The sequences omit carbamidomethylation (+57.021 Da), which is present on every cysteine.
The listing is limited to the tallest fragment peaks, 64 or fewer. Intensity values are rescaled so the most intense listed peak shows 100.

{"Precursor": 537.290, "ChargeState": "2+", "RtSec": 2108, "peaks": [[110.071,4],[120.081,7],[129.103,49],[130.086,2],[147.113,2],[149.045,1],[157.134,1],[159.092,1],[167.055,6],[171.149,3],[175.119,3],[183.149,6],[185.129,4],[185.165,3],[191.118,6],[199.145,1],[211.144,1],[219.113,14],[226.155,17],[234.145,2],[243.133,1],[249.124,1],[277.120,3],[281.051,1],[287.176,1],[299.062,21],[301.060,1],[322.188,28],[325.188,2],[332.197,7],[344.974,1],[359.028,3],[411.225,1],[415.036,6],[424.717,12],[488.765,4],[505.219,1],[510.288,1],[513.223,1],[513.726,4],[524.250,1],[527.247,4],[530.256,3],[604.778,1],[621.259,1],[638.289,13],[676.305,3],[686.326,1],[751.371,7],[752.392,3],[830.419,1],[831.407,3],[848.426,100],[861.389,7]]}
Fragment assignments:
mz,ion
175.119,y1
322.188,y2
524.250,y4
638.289,y5
751.371,y6
848.426,y7
424.717,y7++
488.765,y8++
226.155,b2
752.392,b7
621.259,y5-NH3
830.419,y7-H2O
831.407,y7-NH3
183.149,int. PI-CO
211.144,int. PI
325.188,int. PIN
527.247,int. PINSD
120.081,imm F
Proposed peptide: PKPINSDFR
P(correct): 99%
Other candidates: none
Chemical formula: C48H76N14O14 | Calculated mass: 1072.5665 Da | Intensity explained: 56% | Bond coverage: 7 of 8 | Precursor neutral mass: 1072.565 Da

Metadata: Sample from Homo sapiens. The fragmentation method was HCD.